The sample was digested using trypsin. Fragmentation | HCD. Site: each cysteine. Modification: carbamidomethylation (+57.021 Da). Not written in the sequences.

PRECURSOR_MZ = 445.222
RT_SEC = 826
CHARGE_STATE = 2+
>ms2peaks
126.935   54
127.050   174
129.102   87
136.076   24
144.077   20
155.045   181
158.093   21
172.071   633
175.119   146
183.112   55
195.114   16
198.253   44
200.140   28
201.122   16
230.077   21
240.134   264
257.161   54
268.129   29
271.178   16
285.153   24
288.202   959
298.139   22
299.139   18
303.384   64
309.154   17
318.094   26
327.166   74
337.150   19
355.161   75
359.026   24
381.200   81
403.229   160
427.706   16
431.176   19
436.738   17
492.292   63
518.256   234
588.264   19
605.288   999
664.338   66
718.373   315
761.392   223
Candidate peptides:
- GNISDDIR - 0.99
Molecular formula: C35H60N12O15; Theoretical neutral mass: 888.4301 Da; Bond coverage: 6 of 7; Stretches of unproven order: G1-N2
Peak assignments:
ion	m/z
y1	175.12
y2	288.20
y3	403.23
y4	518.26
y5	605.29
y6	718.37
b2	172.07
b3	285.15
y1-NH3	158.09
y2-NH3	271.18
y5-NH3	588.26
b2-NH3	155.05
b3-NH3	268.13
b4-NH3	355.16
a2	144.08
a3	257.16
internal IS-H2O	183.11
internal IS	201.12
internal SDD	318.09
internal ISDD	431.18